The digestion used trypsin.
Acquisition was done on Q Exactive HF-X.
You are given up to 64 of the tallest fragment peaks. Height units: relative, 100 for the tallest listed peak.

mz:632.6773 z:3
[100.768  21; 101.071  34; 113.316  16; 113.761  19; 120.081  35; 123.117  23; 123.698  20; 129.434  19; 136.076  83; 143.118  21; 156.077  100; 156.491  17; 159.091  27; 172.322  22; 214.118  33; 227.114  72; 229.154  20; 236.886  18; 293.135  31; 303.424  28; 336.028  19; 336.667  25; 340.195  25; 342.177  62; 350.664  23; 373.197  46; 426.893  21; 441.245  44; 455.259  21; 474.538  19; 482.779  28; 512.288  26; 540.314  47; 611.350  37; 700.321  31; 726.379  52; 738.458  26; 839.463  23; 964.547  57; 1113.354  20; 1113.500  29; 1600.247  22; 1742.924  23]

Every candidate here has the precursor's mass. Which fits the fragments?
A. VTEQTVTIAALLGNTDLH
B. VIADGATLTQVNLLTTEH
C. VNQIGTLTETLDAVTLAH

C, sequence VNQIGTLTETLDAVTLAH.

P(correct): 0.99
Labelled peaks:
* 156.077 = y1
* 227.114 = y2
* 342.177 = b3
* 726.379 = y7
* 540.314 = y5
* 441.245 = y4
* 611.350 = y6
* 101.071 = imm. Q
* 214.118 = b2
* 512.288 = b5
* 340.195 = y3
* 839.463 = y8
* 455.259 = b4